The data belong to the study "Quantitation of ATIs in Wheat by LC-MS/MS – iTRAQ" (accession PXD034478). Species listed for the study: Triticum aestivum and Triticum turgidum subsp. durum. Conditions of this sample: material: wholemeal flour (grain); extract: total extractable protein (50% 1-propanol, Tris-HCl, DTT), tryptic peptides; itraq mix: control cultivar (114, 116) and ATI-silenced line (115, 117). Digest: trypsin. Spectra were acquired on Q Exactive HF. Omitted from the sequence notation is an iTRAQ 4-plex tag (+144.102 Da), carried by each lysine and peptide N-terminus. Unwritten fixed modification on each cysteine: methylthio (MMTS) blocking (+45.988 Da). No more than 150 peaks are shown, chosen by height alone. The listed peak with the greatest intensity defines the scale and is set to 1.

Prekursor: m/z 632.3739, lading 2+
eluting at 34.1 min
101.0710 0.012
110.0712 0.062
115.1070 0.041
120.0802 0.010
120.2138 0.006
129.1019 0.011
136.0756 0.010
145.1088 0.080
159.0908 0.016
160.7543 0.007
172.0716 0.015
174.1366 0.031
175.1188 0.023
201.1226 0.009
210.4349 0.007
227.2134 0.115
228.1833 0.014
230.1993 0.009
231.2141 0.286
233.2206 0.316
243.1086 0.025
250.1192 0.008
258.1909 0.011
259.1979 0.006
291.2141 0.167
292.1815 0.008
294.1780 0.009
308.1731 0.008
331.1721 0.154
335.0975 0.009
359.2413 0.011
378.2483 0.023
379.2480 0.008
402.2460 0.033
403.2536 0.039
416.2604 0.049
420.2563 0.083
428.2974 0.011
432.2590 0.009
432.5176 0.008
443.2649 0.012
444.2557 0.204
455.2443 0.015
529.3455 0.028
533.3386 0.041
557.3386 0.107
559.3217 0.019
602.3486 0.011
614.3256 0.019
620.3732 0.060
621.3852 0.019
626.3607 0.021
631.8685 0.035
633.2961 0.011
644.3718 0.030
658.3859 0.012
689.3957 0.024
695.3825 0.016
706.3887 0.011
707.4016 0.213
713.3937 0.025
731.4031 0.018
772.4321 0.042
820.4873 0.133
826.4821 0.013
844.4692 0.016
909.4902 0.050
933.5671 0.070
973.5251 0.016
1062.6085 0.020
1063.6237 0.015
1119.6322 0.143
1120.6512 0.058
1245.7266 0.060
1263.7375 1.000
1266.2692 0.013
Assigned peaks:
291.2141	y1
420.2563	y2
533.3386	y3
620.3732	y4
707.4016	y5
820.4873	y6
933.5671	y7
1062.6085	y8
331.1721	b2
444.2557	b3
557.3386	b4
644.3718	b5
731.4031	b6
973.5251	b8
402.2460	y2-H2O
689.3957	y5-H2O
626.3607	b5-H2O
713.3937	b6-H2O
826.4821	b7-H2O
174.1366	a1
416.2604	a3
529.3455	a4
1263.7375	prec
145.1088	intact tag
115.1070	tag reporter
Suggested sequence: GELLSSIEK (very strong)
Modifications: only the fixed ones
Elemental formula: C50[13C]6H98N12[15N]2O18
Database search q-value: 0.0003
Order not shown by the fragments: none